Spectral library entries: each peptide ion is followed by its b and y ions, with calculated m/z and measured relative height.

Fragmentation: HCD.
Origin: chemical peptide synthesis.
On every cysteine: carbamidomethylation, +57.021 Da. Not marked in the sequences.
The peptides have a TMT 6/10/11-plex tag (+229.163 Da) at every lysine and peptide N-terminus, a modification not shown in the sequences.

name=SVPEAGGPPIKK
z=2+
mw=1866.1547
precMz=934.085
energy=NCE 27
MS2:
1) (317.202,100) = b(1)
2) (376.276,160) = y(1)
3) (416.271,1000) = b(2)
4) (613.405,110) = y(8)^2
5) (642.366,180) = b(4)
6) (713.403,100) = b(5)
7) (726.453,590) = y(10)^2
8) (733.534,100) = y(2)
9) (746.450,190) = b(11)^2
10) (775.987,130) = y(11)^2
11) (827.446,170) = b(7)
12) (924.499,230) = b(8)
13) (1040.723,180) = y(5)
14) (1154.766,170) = y(7)
15) (1225.803,130) = y(8)
16) (1451.899,580) = y(10)
//

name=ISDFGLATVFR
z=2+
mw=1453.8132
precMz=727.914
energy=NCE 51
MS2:
1) (175.119,710) = y(1)
2) (322.187,130) = y(2)
3) (343.254,300) = b(1)
4) (421.256,70) = y(3)
5) (430.286,130) = b(2)
6) (522.303,30) = y(4)
7) (545.313,1000) = b(3)
8) (593.341,40) = y(5)
9) (692.382,250) = b(4)
10) (706.425,20) = y(6)
11) (749.403,900) = b(5)
12) (763.446,30) = y(7)
13) (862.487,190) = b(6)
14) (910.515,90) = y(8)
15) (933.524,60) = b(7)
//

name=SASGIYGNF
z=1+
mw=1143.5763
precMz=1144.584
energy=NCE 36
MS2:
1) (280.129,10) = y(2)
2) (317.202,240) = b(1)
3) (388.239,220) = b(2)
4) (475.271,320) = b(3)
5) (532.293,1000) = b(4)
6) (645.377,370) = b(5)
7) (808.440,120) = b(6)
8) (865.462,60) = b(7)
9) (979.505,30) = b(8)
//